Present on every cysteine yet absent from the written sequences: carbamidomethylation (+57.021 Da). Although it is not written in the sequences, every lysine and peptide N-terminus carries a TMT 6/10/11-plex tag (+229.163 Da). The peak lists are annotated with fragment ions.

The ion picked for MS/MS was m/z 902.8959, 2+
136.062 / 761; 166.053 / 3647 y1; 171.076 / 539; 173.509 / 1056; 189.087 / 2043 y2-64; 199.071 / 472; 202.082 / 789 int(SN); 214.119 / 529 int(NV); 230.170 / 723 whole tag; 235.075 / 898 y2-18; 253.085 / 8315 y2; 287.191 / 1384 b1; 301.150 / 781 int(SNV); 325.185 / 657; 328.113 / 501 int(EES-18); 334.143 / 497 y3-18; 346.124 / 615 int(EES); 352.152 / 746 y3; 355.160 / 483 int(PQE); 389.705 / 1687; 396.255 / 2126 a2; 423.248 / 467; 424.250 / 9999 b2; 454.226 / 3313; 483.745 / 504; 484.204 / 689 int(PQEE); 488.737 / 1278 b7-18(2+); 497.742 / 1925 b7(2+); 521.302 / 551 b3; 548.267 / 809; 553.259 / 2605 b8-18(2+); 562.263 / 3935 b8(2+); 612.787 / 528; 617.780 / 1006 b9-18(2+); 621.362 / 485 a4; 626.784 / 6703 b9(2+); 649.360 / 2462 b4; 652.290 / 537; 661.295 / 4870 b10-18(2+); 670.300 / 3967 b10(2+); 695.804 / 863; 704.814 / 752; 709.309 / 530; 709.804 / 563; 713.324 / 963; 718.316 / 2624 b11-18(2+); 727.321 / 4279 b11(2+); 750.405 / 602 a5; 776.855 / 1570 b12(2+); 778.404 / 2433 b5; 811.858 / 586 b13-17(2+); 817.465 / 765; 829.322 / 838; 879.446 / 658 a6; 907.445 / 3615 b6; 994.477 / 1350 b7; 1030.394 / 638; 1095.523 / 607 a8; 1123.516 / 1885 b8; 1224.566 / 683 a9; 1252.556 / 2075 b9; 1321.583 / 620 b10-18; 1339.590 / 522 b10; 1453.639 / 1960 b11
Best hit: GHPQEESEESNVSM[+15.9949] [very high]
Modifications: oxidation on M14
Molecular formula: C69[13C]4H114N19[15N]O31S
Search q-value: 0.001
Source protein: Secretogranin-1 (CHGB, P05060)
Residues: 305-318
Neutral mass: 1803.777 Da
Termini: one end was not made by the enzyme

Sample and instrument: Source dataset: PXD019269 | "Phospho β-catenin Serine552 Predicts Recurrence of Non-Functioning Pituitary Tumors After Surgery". Biological source: Homo sapiens. Sample details: material: pituitary tumour tissue; clinical group: non-functioning pituitary tumour; extract: TiO2 phosphopeptide enrichment; tmt channels: non-invasive/non-recurrent (126), invasive (127, 129), recurrent (130); fraction: bRPLC fraction 12. The proteins were cleaved with trypsin. MS/MS on LTQ Orbitrap, fragmentation by HCD.